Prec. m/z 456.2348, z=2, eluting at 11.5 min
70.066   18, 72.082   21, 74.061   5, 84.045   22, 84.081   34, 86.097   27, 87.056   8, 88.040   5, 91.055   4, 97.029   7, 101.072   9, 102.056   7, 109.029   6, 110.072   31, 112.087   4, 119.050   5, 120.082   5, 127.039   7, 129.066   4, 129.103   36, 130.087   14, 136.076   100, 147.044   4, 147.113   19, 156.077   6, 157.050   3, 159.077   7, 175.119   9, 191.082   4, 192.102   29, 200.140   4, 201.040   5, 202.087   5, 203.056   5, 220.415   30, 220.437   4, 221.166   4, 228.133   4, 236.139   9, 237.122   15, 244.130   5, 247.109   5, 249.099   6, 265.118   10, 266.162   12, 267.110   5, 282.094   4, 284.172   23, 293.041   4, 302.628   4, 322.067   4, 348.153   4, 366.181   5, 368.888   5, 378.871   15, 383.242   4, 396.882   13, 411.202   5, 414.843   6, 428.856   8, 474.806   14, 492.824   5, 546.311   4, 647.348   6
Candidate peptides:
1. YTTYVHK, 99%
Elemental formula: C43H62N10O12
Bonds covered: 5 of 6
Protein match: Uncharacterized protein (PF3D7_0520800, A0A5K1K8L5)
Organism: Plasmodium falciparum
Precursor neutral mass: 910.455 Da
Stretches of unproven order: Y1-T2
Assignments:
70.066   18 [unassigned], 72.082   21 [imm V], 74.061   5 [imm T], 84.045   22 [unassigned], 84.081   34 [imm K-NH3], 86.097   27 [unassigned], 87.056   8 [unassigned], 88.040   5 [unassigned], 91.055   4 [unassigned], 97.029   7 [unassigned], 101.072   9 [unassigned], 102.056   7 [unassigned], 109.029   6 [unassigned], 110.072   31 [imm H], 112.087   4 [unassigned], 119.050   5 [unassigned], 120.082   5 [unassigned], 127.039   7 [unassigned], 129.066   4 [unassigned], 129.103   36 [y1-H2O], 130.087   14 [y1-NH3], 136.076   100 [imm Y], 147.044   4 [unassigned], 147.113   19 [y1], 156.077   6 [unassigned], 157.050   3 [unassigned], 159.077   7 [unassigned], 175.119   9 [unassigned], 191.082   4 [unassigned], 192.102   29 [unassigned], 200.140   4 [unassigned], 201.040   5 [unassigned], 202.087   5 [unassigned], 203.056   5 [unassigned], 220.415   30 [unassigned], 220.437   4 [unassigned], 221.166   4 [unassigned], 228.133   4 [unassigned], 236.139   9 [unassigned], 237.122   15 [a2], 244.130   5 [unassigned], 247.109   5 [b2-H2O], 249.099   6 [unassigned], 265.118   10 [b2], 266.162   12 [y2-H2O], 267.110   5 [unassigned], 282.094   4 [unassigned], 284.172   23 [y2], 293.041   4 [unassigned], 302.628   4 [unassigned], 322.067   4 [unassigned], 348.153   4 [b3-H2O], 366.181   5 [unassigned], 368.888   5 [unassigned], 378.871   15 [unassigned], 383.242   4 [y3], 396.882   13 [unassigned], 411.202   5 [unassigned], 414.843   6 [unassigned], 428.856   8 [unassigned], 474.806   14 [unassigned], 492.824   5 [unassigned], 546.311   4 [y4], 647.348   6 [y5]

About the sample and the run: Sample organism: Plasmodium falciparum 3D7. Conditions of this sample: genotype: episomal PfRbx1-myc expression; treatment: Myc-Trap immunoprecipitation; extract: anti-Myc immunoprecipitate eluate. Digestion enzyme: trypsin. Instrument: Q Exactive HF (fragmentation by HCD).